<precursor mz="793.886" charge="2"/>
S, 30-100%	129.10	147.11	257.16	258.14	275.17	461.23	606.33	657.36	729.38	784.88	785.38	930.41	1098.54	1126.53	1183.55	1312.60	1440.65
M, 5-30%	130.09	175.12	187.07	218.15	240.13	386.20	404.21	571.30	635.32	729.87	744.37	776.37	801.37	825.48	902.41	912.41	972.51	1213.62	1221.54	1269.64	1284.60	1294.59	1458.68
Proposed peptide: ETSPTREEPVGEQK
Estimated confidence: confident
Mods: none
Chemical formula: C65H107N19O27
Calculated mass: 1585.7584 Da
Cleavages seen: 7 of 13
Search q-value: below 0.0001
Observed mass: 1585.757 Da
Order taken from the database: E1-S3, P4-E7, P9-V10
Fragment assignments: 129.10 y1-H2O | 130.09 y1-NH3 | 147.11 y1 | 187.07 int GE | 257.16 y2-H2O | 258.14 y2-NH3 | 275.17 y2 | 386.20 y3-H2O | 404.21 y3 | 461.23 y4 | 635.32 y11(2+) | 657.36 y6 | 784.88 prec-H2O(2+) | 785.38 prec-NH3(2+) | 801.37 b7 | 902.41 a8 | 912.41 b8-H2O | 930.41 b8 | 1098.54 a10 | 1126.53 b10 | 1183.55 b11 | 1269.64 y11 | 1284.60 a12 | 1294.59 b12-H2O | 1312.60 b12 | 1440.65 b13

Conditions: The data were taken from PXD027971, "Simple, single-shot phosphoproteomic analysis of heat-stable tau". Species listed for the study: Macaca mulatta and Rattus norvegicus. The sample: material: dorsolateral prefrontal cortex; time: 25.3 years of age; age group: aged; extract: heat-stable fraction, total lysate (unenriched). Protein digestion was performed with trypsin. Mass spectrometer: Q Exactive.